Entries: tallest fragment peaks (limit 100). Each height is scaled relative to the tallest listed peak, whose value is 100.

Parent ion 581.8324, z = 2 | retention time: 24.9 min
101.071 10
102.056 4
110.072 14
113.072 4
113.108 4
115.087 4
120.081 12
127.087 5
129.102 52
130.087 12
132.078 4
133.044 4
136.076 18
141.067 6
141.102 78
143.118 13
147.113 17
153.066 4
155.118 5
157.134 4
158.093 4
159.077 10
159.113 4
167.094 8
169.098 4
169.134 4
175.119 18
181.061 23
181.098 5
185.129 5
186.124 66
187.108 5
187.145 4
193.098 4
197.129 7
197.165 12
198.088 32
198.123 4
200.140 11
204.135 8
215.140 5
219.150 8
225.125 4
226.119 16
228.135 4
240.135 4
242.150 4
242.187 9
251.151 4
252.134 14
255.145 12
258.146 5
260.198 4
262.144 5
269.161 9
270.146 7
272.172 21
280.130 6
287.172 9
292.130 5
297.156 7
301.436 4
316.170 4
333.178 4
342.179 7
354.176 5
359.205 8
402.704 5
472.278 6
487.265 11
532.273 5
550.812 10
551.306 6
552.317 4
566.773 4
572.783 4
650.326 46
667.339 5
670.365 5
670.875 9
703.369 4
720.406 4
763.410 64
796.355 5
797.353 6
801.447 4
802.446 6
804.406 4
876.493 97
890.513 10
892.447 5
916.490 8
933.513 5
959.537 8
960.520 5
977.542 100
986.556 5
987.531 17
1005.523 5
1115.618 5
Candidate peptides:
* [+57.0215]-KTIIYQSPR - likely
* K[+57.0215]TIIYQSPR - long shot
Species: Equus caballus | Precursor neutral mass: 1161.650 Da
Ion assignments under the best match: 977.542 [y8], 876.493 [y7], 186.124 [b1], 763.410 [y6], 650.326 [y5], 272.172 [y2], 136.076 [immonium Y], 175.119 [y1], 255.145 [y2-NH3], 487.265 [y4], 101.071 [immonium Q], 287.172 [b2], 269.161 [b2-H2O], 359.205 [y3], 959.537 [y8-H2O], 342.179 [y3-NH3], 197.129 [int(TI-H2O)], 270.146 [b2-NH3], 215.140 [int(TI)], 960.520 [y8-NH3], 292.130 [int(YQ)], 187.145 [int(TI-CO)], 158.093 [y1-NH3]

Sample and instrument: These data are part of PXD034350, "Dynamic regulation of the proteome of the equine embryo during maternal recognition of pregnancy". Taxon: Equus caballus. Sample details: material: embryo (conceptus). Proteins were subjected to digestion with trypsin. MS2 spectra: HCD, acquired on Q Exactive HF.